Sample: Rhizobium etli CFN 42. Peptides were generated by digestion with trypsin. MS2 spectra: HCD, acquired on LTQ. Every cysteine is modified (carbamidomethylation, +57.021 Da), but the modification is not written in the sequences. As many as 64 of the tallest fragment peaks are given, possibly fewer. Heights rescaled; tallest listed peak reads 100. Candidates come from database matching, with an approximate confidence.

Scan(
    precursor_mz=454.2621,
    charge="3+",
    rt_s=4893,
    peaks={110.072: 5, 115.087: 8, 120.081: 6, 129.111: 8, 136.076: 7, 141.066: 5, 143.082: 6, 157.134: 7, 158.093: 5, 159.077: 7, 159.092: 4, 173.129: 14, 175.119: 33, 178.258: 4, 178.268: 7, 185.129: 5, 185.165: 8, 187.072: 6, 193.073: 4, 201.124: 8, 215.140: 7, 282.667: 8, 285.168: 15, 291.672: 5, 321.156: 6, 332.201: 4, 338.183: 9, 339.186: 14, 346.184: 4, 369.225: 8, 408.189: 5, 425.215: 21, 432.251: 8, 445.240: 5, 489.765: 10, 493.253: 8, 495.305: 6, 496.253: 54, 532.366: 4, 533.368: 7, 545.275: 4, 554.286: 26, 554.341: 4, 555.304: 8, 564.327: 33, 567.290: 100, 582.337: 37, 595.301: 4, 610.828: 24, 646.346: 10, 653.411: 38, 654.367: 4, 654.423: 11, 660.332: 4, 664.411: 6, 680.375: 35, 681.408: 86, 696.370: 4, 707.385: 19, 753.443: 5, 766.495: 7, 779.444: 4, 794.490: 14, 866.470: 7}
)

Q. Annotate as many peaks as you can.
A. 115.09 is int. AA-CO, 136.08 is imm Y, 141.07 is int. AS-H2O, 143.08 is int. AA, 157.13 is int. IA-CO, 158.09 is y1-NH3, 159.08 is int. AS, 173.13 is int. LS-CO, 175.12 is y1, 185.13 is int. IA, 201.12 is int. LS, 282.67 is b5-H2O++, 285.17 is b2, 291.67 is b5++, 321.16 is y2-NH3, 332.20 is b6-H2O++, 338.18 is y2, 408.19 is y3-NH3, 425.22 is y3, 495.31 is b4, 496.25 is y4, 554.34 is a5, 564.33 is b5-H2O, 567.29 is y5, 582.34 is b5, 653.41 is a6, 680.38 is y6, 681.41 is b6, 766.50 is a7, 779.44 is y7, 794.49 is b7, 866.47 is y8

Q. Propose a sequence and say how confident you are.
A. RQPLSVIAASYR (prob. 0.99)

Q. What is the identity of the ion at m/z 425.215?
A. Assignment for m/z 425.215: y3, i.e. the last 3 residues (SYR), charge 1+.

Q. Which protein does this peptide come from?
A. Phosphomannomutase protein (noeK, Q2K579), residues 362 to 373.